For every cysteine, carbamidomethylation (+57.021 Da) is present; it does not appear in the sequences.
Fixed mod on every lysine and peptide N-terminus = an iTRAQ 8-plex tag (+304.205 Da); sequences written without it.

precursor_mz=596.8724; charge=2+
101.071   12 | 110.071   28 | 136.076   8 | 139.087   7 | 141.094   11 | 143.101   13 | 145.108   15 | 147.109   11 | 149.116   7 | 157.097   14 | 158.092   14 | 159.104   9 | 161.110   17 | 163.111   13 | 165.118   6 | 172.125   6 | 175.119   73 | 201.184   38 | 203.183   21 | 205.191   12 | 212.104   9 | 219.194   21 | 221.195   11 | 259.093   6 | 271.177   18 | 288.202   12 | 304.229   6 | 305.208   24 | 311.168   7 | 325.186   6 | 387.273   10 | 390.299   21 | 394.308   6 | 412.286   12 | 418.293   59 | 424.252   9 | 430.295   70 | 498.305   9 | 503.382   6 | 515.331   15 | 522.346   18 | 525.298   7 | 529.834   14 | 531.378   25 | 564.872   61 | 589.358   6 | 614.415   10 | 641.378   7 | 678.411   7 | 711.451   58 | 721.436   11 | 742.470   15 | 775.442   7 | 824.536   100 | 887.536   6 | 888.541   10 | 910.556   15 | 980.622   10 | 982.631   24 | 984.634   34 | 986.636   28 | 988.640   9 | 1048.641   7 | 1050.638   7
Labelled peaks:
175.119 y1
288.202 y2
387.273 y3
515.331 y4
775.442 y6
418.293 b1
531.378 b2
678.411 b3
158.092 y1-NH3
271.177 y2-NH3
498.305 y4-NH3
711.451 y6-CH4SO
614.415 b3-CH4SO
742.470 b4-CH4SO
887.536 b5-H2O
390.299 a1
503.382 a2
564.872 p-CH4SO(2+)
101.071 imm Q
Matches:
#1 ILM(+15.99)QVIR (near certain)
Mods: oxidation on M3
Formula: C46[13C]7H97N14[15N]O13S
Monoisotopic mass: 1191.7316 Da
Mass error: -1.1 ppm
Backbone bonds with an ion: 6 of 6
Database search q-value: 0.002
Protein match: Coatomer subunit beta (COPbeta, B7FZV8)
Position in protein: 64-70
Species: Phaeodactylum tricornutum
Neutral mass: 1191.730 Da

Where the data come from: Organism: Phaeodactylum tricornutum. The protease here was trypsin. Acquired on LTQ Orbitrap Velos.